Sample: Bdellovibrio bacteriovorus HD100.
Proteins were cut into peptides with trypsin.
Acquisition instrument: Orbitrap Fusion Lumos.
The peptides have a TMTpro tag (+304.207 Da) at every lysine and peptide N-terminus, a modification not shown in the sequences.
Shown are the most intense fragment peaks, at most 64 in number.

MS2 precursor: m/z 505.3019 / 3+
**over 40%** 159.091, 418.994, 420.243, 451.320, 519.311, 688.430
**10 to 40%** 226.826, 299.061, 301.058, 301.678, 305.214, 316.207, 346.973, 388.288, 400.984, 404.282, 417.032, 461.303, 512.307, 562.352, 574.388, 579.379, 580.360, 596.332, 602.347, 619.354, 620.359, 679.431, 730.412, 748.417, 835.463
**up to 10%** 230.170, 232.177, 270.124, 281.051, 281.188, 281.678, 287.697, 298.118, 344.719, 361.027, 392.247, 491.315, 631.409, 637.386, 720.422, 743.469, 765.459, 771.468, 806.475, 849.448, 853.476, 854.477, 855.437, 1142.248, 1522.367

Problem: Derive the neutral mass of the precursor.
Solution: 1512.884 Da, obtained as 3 × (m/z − 1.00728).

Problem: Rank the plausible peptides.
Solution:
#1 VGLGGM(+15.99)VEK	99%

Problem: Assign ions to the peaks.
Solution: {"y2-H2O²⁺": 281.678, "intact tag": 305.214, "b1": 404.282, "y1": 451.320, "b2": 461.303, "y2-H2O": 562.352, "b3": 574.388, "y2": 580.360, "b4": 631.409, "y3": 679.431, "b5": 688.430, "b6-CH4SO": 771.468, "b6": 835.463}

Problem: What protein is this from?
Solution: Glutamate-1-semialdehyde 2,1-aminomutase (hemL, Q6MHT9), residues 247 to 255.